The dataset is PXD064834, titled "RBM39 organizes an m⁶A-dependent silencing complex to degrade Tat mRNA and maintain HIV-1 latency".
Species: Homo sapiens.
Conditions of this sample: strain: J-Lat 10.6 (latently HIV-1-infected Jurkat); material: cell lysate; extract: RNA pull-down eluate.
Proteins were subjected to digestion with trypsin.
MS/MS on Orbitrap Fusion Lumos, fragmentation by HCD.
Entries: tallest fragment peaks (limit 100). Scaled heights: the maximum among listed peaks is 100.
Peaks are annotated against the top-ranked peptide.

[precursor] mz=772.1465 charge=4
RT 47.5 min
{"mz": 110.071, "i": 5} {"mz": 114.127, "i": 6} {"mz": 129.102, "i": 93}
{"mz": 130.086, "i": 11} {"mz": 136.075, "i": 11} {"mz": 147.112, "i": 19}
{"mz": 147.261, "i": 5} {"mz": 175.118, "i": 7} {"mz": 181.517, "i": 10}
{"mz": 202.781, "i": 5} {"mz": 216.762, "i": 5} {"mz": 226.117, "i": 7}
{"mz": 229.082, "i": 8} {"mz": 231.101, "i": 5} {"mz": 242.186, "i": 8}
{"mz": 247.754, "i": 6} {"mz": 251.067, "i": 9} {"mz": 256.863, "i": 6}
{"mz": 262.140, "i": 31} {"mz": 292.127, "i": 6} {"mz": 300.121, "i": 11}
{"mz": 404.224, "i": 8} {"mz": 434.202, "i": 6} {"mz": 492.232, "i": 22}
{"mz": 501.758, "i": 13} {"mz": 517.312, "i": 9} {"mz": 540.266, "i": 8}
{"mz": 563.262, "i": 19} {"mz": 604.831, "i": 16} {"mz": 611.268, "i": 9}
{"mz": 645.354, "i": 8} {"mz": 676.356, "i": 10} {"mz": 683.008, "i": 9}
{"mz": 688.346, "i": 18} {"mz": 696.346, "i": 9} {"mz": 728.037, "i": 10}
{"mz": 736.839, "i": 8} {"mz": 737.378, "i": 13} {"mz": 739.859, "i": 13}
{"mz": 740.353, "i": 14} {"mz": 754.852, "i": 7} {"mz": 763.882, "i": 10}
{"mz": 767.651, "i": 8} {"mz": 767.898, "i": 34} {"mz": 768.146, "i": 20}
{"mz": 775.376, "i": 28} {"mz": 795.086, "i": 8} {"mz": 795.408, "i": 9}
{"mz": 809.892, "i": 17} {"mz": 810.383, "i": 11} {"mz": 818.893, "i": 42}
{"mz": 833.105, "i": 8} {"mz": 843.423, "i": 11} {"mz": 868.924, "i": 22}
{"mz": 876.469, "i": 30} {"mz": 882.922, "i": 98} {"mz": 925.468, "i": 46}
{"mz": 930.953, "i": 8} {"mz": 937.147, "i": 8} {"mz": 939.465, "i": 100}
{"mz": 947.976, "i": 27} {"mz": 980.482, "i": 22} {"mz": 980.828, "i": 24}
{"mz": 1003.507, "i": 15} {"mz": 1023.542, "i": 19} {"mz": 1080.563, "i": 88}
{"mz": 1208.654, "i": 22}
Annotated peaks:
  939.465 b16++
  882.922 b15++
  129.102 y1-H2O+
  1080.563 y10+
  818.893 b14++
  767.898 prec-NH3++++
  262.140 y2+
  876.469 y8+
  775.376 b13++
  492.232 y4+
  1208.654 y11+
  980.482 b26+++
  768.146 prec-NH3++++ isotope
  147.112 y1+
  1023.542 y9+
  563.262 y5+
  688.346 b18+++
  809.892 b14-H2O++
  604.831 y11++
  1003.507 b17++
  737.378 b19+++
  501.758 b8++
  739.859 b12++
  130.086 y1-NH3+
  136.075 imm Y
  810.383 b14-NH3++
  676.356 y6+
  696.346 b11++
  767.651 prec-H2O++++
  930.953 b16-NH3++
  242.186 int(LK)
Likeliest peptide: NREELGFRPEYSASQLKGFSLLATEDK
P(correct): 99%
Mods: none
Molecular formula: C136H213N37O45
Calculated monoisotopic mass: 3084.5516 Da
Precursor error: +1.7 ppm
Species: Homo sapiens
Observed mass: 3084.557 Da